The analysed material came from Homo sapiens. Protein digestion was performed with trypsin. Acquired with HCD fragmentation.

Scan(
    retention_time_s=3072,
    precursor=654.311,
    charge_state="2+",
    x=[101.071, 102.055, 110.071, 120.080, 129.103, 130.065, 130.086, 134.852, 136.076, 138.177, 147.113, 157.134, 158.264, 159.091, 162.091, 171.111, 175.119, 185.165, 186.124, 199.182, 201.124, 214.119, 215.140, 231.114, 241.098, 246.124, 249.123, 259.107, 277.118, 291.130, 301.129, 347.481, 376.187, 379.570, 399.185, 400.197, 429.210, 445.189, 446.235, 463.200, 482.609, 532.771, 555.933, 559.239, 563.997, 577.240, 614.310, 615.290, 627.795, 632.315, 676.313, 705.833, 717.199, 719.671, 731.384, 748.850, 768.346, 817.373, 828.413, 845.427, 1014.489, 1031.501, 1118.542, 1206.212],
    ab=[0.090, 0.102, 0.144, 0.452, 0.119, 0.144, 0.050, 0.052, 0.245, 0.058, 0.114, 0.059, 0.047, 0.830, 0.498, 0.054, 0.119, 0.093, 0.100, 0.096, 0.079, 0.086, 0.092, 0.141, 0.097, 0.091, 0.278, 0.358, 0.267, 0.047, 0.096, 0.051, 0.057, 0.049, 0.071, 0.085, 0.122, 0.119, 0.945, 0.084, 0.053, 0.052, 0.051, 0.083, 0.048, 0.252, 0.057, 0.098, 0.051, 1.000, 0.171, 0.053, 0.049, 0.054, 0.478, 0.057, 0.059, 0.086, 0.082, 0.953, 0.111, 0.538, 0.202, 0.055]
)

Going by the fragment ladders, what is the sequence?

At charge 2+, a precursor m/z of 654.311 gives a neutral mass of 1306.607 Da.

y-ion ladder, read starting at the C-terminus, from H2O plus a proton (19.018):
y1 175.119: +156.101 = R
y ion 446.235: +271.116 = a gap that may be D + R (this step gives no order)
y ion 632.315: +186.080 = W
y ion 731.384: +99.069 = V
y ion 845.427: +114.043 = N
y ion 1031.501: +186.074 = W
y ion 1118.542: +87.041 = S
Going from the last y ion to the whole peptide (MH+): 189.07 = F with the terminal +42.01

From the N-terminus, the b series, with one proton (1.007) as its origin:
b2 277.118: +276.111 = a gap that may be E + F (this step gives no order)
b3 463.200: +186.082 = W
b4 577.240: +114.040 = N
b5 676.313: +99.073 = V

That gives [Acetyl]-FSWNVW<gap 271.116>R; these steps do not settle the rest.

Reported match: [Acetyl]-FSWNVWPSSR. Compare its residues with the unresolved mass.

271.116 = PSS (calculated 271.117)
The peptide's calculated mass is 1306.609 Da.

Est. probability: 0.99
Annotation:
imm(F) 120.080
imm(W) 159.091
a(1) 162.091
y(1) 175.119
int(NV-28) 186.124
int(NV) 214.119
a(2) 249.123
b(2)-18 259.107
b(2) 277.118
int(WN) 301.129
int(WNV) 400.197
y(4)-17 429.210
b(3)-18 445.189
y(4) 446.235
b(3) 463.200
b(4) 577.240
y(5)-18 614.310
y(5)-17 615.290
y(5) 632.315
b(5) 676.313
y(6) 731.384
y(7) 845.427
y(8)-17 1014.489
y(8) 1031.501
y(9) 1118.542